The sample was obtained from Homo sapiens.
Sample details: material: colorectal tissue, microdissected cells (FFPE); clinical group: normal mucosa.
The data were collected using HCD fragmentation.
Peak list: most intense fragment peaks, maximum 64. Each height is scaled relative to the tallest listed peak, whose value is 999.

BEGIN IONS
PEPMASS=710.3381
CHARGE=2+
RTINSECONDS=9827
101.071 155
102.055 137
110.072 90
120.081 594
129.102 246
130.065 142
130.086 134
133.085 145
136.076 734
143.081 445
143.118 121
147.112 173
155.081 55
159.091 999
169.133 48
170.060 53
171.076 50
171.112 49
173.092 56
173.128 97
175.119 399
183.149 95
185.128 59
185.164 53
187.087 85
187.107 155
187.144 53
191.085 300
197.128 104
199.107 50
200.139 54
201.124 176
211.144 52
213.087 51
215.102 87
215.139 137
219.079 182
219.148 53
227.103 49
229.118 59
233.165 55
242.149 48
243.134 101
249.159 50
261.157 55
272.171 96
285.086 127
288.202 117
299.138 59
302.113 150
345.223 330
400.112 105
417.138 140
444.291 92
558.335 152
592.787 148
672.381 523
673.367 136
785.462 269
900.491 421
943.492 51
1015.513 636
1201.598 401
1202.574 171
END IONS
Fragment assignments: [(143.118, "int. GL-CO"), (159.091, "imm W"), (171.112, "int. GL"), (175.119, "y1"), (191.085, "a2"), (201.124, "int. DI-CO"), (219.079, "b2"), (229.118, "int. DI"), (288.202, "y2"), (302.113, "int. WD"), (345.223, "y3"), (417.138, "int. WDD"), (444.291, "y4"), (558.335, "y5"), (592.787, "y10-NH3++"), (672.381, "y6"), (785.462, "y7"), (900.491, "y8"), (1015.513, "y9"), (1201.598, "y10")]
Interpretation: SMWDDINNVGLR - secure
Mods: none
Formula: C60H94N18O20S
Source protein: Dehydrogenase/reductase SDR family member 1 (DHRS1, Q96LJ7)
Residues the ladder does not order: S1-M2